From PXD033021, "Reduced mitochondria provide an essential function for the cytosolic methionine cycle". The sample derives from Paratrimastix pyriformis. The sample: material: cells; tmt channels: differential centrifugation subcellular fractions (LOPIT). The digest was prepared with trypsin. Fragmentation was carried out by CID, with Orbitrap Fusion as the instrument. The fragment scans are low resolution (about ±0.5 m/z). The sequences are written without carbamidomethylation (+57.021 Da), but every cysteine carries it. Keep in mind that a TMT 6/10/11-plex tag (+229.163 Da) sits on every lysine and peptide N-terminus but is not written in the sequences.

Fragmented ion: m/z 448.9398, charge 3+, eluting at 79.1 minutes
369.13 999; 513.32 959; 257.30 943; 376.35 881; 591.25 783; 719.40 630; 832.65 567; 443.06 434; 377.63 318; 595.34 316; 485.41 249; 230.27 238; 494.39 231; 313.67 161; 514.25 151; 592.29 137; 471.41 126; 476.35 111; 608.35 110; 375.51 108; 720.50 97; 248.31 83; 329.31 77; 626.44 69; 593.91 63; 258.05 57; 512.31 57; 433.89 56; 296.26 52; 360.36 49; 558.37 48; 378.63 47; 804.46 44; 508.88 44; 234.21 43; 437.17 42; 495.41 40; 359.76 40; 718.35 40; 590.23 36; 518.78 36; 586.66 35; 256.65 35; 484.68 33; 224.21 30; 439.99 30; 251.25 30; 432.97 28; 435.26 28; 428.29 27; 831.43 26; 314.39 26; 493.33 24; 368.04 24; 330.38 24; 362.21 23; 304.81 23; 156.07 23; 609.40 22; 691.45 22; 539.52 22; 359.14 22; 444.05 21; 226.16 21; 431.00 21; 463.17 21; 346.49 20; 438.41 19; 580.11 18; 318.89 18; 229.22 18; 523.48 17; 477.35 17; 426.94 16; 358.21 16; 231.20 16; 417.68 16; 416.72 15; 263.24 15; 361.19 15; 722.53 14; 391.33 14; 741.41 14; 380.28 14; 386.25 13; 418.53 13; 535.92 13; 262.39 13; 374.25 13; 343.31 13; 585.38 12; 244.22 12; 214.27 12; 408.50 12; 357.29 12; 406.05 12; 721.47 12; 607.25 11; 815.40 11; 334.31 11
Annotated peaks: 376.35 is y1+, 513.32 is y2+, 257.30 is y2++, 626.44 is y3+, 313.67 is y3++, 377.63 is y4++, 435.26 is y5++, 508.88 is y6++, 329.31 is b1+, 476.35 is b2+, 591.25 is b3+, 719.40 is b4+, 832.65 is b5+, 485.41 is b6++, 608.35 is y3-H2O+, 443.06 is p-H2O+++, 477.35 is b2+ M+1, 514.25 is y2+ M+1, 592.29 is b3+ M+1, 720.50 is b4+ M+1
Possible identities:
#1 VFN[Deamidated]QLHK (confident)
Modified residues: deamidation on N3
Monoisotopic mass: 1343.7967 Da
Explained intensity: 63%
Bonds covered: 6 of 6
Protein match: Acetyl-CoA synthetase (PAPYR_1269, A0ABQ8UX06)
Precursor neutral mass: 1343.798 Da
Stretches of unproven order: none